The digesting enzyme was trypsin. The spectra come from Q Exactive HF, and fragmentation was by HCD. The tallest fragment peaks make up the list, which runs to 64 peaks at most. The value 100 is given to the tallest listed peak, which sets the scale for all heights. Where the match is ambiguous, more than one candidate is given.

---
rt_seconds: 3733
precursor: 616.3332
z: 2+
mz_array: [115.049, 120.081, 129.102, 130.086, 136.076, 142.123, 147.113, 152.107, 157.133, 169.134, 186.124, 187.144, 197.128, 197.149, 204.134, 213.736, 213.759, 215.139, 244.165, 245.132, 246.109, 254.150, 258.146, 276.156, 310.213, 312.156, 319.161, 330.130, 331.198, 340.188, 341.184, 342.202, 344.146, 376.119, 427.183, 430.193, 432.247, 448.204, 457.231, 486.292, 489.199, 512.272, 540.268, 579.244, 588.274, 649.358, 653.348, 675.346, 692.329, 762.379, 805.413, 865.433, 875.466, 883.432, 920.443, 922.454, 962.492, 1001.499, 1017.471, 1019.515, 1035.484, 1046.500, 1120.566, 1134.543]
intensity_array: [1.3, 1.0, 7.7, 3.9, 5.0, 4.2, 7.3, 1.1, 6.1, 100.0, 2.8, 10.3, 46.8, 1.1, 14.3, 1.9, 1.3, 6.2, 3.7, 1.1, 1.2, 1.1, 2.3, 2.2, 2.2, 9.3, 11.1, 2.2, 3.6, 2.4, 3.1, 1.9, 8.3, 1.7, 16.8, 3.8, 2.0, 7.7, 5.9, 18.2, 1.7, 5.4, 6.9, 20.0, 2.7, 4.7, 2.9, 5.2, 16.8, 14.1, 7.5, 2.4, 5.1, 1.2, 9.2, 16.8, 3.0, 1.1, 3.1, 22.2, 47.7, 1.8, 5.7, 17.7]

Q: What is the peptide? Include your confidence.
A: PVIGSEYPLEK
Posterior probability: 0.99

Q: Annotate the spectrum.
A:
a2 169.134
b2 197.128
y4 486.292
y8 922.454
y1-H2O 129.102
y1 147.113
imm(Y) 136.076
y5 649.358
y1-NH3 130.086
PLE internal 340.188
y7 865.433
y2-H2O 258.146
b3 310.213
y2 276.156

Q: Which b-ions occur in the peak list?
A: b2 and b3.

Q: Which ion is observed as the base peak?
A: The signal at m/z 169.134 corresponds to a2, namely the first 2 residues (PV), charge 1+, minus CO.

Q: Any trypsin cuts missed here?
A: No missed sites.